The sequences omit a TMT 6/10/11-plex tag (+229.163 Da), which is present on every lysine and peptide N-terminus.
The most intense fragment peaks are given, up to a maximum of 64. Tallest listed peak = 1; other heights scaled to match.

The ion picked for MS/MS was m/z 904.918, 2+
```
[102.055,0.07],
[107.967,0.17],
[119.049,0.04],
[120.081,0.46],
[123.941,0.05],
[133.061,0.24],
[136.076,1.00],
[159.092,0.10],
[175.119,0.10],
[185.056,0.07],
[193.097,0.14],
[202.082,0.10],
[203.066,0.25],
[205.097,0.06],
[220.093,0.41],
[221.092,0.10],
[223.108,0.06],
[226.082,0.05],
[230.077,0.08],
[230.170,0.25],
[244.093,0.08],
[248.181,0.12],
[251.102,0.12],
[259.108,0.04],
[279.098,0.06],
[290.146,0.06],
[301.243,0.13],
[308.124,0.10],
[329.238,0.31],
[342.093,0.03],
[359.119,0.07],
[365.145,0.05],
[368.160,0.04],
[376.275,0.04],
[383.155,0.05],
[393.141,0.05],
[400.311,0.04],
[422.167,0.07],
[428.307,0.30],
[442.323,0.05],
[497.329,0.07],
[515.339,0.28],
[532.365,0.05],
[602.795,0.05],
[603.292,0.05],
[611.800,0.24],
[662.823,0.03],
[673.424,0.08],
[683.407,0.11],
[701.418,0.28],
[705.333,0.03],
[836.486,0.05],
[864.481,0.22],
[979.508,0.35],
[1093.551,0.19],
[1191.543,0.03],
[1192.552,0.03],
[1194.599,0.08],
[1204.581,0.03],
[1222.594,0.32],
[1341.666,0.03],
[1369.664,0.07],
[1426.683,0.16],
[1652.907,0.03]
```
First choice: VVSWYDNEFGYSN, probability 0.99
PTMs: only the fixed ones
Matched intensity: 85%
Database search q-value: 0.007
Observed mass: 1807.821 Da
Specificity: one end was not made by the enzyme
Annotated peaks:
```
[102.055,0.07] "imm. E",
[107.967,0.17] "?",
[119.049,0.04] "?",
[120.081,0.46] "imm. F",
[123.941,0.05] "?",
[133.061,0.24] "y1",
[136.076,1.00] "imm. Y",
[159.092,0.10] "imm. W",
[175.119,0.10] "?",
[185.056,0.07] "?",
[193.097,0.14] "int. GY-CO",
[202.082,0.10] "y2-H2O",
[203.066,0.25] "y2-NH3",
[205.097,0.06] "int. FG",
[220.093,0.41] "y2",
[221.092,0.10] "int. GY",
[223.108,0.06] "int. YS-CO",
[226.082,0.05] "int. NE-H2O",
[230.077,0.08] "int. DN",
[230.170,0.25] "intact tag",
[244.093,0.08] "int. NE",
[248.181,0.12] "?",
[251.102,0.12] "int. YS",
[259.108,0.04] "?",
[279.098,0.06] "int. YD",
[290.146,0.06] "?",
[301.243,0.13] "a1",
[308.124,0.10] "int. GYS",
[329.238,0.31] "b1",
[342.093,0.03] "?",
[359.119,0.07] "int. DNE",
[365.145,0.05] "y3-H2O",
[368.160,0.04] "int. FGY",
[376.275,0.04] "?",
[383.155,0.05] "y3",
[393.141,0.05] "int. YDN",
[400.311,0.04] "a2",
[422.167,0.07] "y4-H2O",
[428.307,0.30] "b2",
[442.323,0.05] "?",
[497.329,0.07] "b3-H2O",
[515.339,0.28] "b3",
[532.365,0.05] "?",
[602.795,0.05] "?",
[603.292,0.05] "?",
[611.800,0.24] "?",
[662.823,0.03] "?",
[673.424,0.08] "a4",
[683.407,0.11] "b4-H2O",
[701.418,0.28] "b4",
[705.333,0.03] "?",
[836.486,0.05] "a5",
[864.481,0.22] "b5",
[979.508,0.35] "b6",
[1093.551,0.19] "b7",
[1191.543,0.03] "?",
[1192.552,0.03] "?",
[1194.599,0.08] "a8",
[1204.581,0.03] "b8-H2O",
[1222.594,0.32] "b8",
[1341.666,0.03] "a9",
[1369.664,0.07] "b9",
[1426.683,0.16] "b10",
[1652.907,0.03] "?"
```

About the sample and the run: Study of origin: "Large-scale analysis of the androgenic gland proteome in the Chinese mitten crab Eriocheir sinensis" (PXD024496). The biological material was derived from Eriocheir sinensis. Sample details: material: androgenic gland. Enzyme: trypsin. Peptides were fragmented with HCD and the spectra were recorded on Q Exactive HF.